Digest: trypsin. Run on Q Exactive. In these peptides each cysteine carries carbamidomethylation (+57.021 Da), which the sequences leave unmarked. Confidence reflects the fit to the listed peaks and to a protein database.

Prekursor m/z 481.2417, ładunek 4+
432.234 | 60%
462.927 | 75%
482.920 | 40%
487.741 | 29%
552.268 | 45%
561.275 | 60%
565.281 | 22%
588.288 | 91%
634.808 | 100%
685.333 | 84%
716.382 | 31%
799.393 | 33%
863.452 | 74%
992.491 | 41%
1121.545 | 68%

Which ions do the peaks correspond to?
588.288 [y(4)+], 716.382 [y(5)+], 863.452 [y(6)+], 432.234 [y(6)++], 992.491 [y(7)+], 1121.545 [y(8)+], 561.275 [y(8)++], 634.808 [y(9)++], 685.333 [y(10)++], 565.281 [y(13)+++], 487.741 [y(7)-H2O++], 552.268 [y(8)-H2O++]

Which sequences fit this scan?
DIPNLTFEEFKEFHR
Confidence: confident
Not ruled out: none in contention

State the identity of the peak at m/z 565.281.
The peak at m/z 565.281 is y(13)+++: the last 13 residues (PNLTFEEFKEFHR), charge 3+.